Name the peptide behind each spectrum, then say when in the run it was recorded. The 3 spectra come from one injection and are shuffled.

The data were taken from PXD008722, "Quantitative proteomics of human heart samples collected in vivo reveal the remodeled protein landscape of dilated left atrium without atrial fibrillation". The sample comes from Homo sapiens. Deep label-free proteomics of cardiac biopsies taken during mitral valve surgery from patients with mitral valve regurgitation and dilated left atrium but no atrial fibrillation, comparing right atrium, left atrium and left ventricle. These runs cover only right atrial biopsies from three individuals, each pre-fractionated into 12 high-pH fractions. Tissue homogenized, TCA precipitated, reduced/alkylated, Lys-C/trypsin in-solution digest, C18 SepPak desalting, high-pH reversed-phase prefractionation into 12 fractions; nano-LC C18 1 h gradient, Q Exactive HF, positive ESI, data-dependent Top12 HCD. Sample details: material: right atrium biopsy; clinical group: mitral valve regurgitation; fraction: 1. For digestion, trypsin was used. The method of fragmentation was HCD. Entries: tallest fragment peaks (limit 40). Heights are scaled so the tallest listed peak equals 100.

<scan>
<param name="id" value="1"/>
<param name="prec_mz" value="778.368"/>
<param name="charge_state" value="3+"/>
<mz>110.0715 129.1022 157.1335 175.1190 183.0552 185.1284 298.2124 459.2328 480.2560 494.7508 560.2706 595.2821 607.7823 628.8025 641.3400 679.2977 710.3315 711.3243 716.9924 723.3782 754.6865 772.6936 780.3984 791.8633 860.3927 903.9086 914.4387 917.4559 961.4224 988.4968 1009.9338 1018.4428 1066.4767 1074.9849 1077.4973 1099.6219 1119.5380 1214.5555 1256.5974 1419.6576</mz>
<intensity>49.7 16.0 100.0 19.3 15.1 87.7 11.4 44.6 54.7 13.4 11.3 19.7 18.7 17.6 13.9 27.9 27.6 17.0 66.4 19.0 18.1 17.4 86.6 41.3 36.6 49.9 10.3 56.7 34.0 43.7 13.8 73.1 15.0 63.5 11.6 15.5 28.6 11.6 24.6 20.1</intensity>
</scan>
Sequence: ALLNN(+0.98)SHYYHMAHGKDFASR - very likely
Fragment annotation:
- 110.0715: imm(H)
- 157.1335: a(2)
- 175.1190: y(1)
- 185.1284: b(2)
- 298.2124: b(3)
- 459.2328: y(8)++
- 480.2560: y(4)
- 494.7508: y(9)++
- 560.2706: y(10)++
- 595.2821: y(5)
- 607.7823: b(10)++
- 628.8025: y(11)++
- 679.2977: y(17)+++
- 710.3315: y(12)++
- 716.9924: y(18)+++
- 723.3782: y(6)
- 754.6865: y(19)+++
- 772.6936: parent-NH3+++
- 780.3984: y(7)
- 791.8633: y(13)++
- 860.3927: y(14)++
- 903.9086: y(15)++
- 914.4387: b(8)
- 917.4559: y(8)
- 961.4224: y(16)++
- 988.4968: y(9)
- 1009.9338: y(17)-NH3++
- 1018.4428: y(17)++
- 1066.4767: y(18)-NH3++
- 1074.9849: y(18)++
- 1077.4973: b(9)
- 1119.5380: y(10)
- 1214.5555: b(10)
- 1256.5974: y(11)
- 1419.6576: y(12)
RT (min): 27.9

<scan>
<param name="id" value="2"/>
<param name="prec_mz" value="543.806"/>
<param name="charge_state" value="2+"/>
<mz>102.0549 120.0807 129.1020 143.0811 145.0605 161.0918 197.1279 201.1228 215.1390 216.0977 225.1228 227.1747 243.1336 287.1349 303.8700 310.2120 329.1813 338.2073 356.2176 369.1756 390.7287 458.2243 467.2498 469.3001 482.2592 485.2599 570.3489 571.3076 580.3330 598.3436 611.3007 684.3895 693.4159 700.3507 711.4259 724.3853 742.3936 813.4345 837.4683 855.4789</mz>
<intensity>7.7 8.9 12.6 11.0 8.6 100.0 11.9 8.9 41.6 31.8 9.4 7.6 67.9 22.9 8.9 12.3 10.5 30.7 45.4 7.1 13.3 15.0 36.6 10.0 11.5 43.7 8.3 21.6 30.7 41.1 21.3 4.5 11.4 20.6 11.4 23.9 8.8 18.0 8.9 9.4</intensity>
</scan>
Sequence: ELIEIISGAAA - near certain
Fragment annotation:
- 102.0549: a(1)
- 143.0811: y(2)-H2O
- 145.0605: internal SG
- 161.0918: y(2)
- 201.1228: internal IS
- 215.1390: a(2)
- 216.0977: internal SGA
- 225.1228: b(2)-H2O
- 227.1747: internal LI
- 243.1336: b(2)
- 287.1349: internal SGAA
- 329.1813: internal ISGA
- 338.2073: b(3)-H2O
- 356.2176: b(3)
- 467.2498: b(4)-H2O
- 469.3001: internal LIEI
- 485.2599: b(4)
- 570.3489: a(5)
- 580.3330: b(5)-H2O
- 598.3436: b(5)
- 693.4159: b(6)-H2O
- 711.4259: b(6)
- 837.4683: b(8)-H2O
- 855.4789: b(8)
RT (min): 54.8

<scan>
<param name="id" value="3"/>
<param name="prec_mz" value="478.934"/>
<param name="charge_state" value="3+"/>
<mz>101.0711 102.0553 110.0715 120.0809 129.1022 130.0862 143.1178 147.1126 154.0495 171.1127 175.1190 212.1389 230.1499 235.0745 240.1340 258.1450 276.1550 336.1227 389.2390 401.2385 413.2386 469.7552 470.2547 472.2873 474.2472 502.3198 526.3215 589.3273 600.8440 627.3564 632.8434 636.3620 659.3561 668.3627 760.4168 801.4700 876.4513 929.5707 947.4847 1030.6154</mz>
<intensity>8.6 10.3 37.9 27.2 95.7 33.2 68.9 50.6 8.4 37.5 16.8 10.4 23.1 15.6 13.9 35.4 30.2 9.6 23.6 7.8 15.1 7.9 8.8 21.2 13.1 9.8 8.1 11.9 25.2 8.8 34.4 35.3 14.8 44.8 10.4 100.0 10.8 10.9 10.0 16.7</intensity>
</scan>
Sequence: VASM(+15.99)TKPTTIIEK - near certain
Fragment annotation:
- 102.0553: imm(E)
- 129.1022: y(1)-H2O
- 130.0862: y(1)-NH3
- 143.1178: a(2)
- 147.1126: y(1)
- 171.1127: b(2)
- 230.1499: a(3)
- 235.0745: internal SM(+15.99)
- 240.1340: b(3)-H2O
- 258.1450: b(3)
- 276.1550: y(2)
- 336.1227: internal SM(+15.99)T
- 389.2390: y(3)
- 401.2385: y(7)++
- 413.2386: internal PTTI
- 502.3198: y(4)
- 526.3215: internal PTTII
- 589.3273: y(10)++
- 600.8440: y(11)-CH4SO++
- 632.8434: y(11)++
- 636.3620: y(12)-CH4SO++
- 659.3561: y(12)-H2O++
- 668.3627: y(12)++
- 801.4700: y(7)
- 929.5707: y(8)
- 1030.6154: y(9)
RT (min): 18.0